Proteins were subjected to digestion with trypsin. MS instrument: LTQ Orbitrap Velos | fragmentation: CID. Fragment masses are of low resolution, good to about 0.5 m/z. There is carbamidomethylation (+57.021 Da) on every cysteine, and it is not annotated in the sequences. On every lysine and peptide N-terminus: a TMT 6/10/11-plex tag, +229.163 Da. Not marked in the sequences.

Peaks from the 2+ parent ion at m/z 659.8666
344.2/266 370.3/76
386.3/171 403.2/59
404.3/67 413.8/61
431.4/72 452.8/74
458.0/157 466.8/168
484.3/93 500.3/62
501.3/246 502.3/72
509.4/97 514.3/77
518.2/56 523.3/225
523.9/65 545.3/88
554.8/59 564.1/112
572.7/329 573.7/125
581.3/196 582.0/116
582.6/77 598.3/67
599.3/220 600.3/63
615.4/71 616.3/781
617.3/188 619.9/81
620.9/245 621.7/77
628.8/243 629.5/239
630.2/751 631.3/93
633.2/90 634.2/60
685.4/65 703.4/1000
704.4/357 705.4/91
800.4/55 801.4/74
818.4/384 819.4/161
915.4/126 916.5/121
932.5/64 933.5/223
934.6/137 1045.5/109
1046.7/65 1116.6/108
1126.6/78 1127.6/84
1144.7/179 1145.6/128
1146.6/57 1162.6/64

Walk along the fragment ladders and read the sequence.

From precursor m/z 659.8666 and charge 2+, the neutral mass comes to 1317.719 Da.

y series, C-terminal end first, starting from the mass of water plus a proton (19.018):
y 545.3: +526.3 = a gap that this step does not resolve
y 703.4: +158.1 = a gap (could be A + S, or G + T, in either order)
y 818.4: +115.0 = D
y 933.5: +115.1 = D
Last y -> MH+ (whole peptide): 385.2 = R with the terminal +229.16

The b series is read from the N-terminus and starts from a proton (1.007):
b1 386.3: +385.3 = R with the terminal +229.16
b2 501.3: +115.0 = D
b3 616.3: +115.0 = D
b 932.5: +316.2 = a gap (could be C(+57.02) + R, in either order)
b 1045.5: +113.0 = L/I
b 1144.7: +99.2 = V
Going from the last b ion to the whole peptide (MH+ minus water): 156.0 = R

The complement of y 545.3 lies 158.1 from b 932.5: a gap (could be A + S, or G + T, in either order)

Result: RDD{158.1}{158.1}LVR, incomplete where a mass is shown. Leu and Ile weigh the same, so both are written L.

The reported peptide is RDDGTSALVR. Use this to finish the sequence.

GT weighs 158.069, for the gap of 158.1.
SA weighs 158.069, for the gap of 158.1.
The peptide's calculated mass is 1317.720 Da.

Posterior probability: 99%
Peak labels:
y5	545.3
y7	703.4
y8	818.4
y9	933.5
b1	386.3
b2	501.3
b3	616.3
b7	932.5
b8	1045.5
b8^2	523.3
b9	1144.7
b9^2	572.7
y3-NH3	370.3
y7-H2O	685.4
y8-H2O	800.4
y8-NH3	801.4
b2-NH3	484.3
b3-H2O	598.3
b3-NH3	599.3
b9-H2O	1126.6
b9-NH3	1127.6
a9	1116.6
b7-NH3 or y9-H2O	915.4
b2 13C	502.3
b3-NH3 13C	600.3
b3 13C	617.3
y7 13C	704.4
y8 13C	819.4
y9 13C	934.6
b8 13C	1046.7
b9 13C	1145.6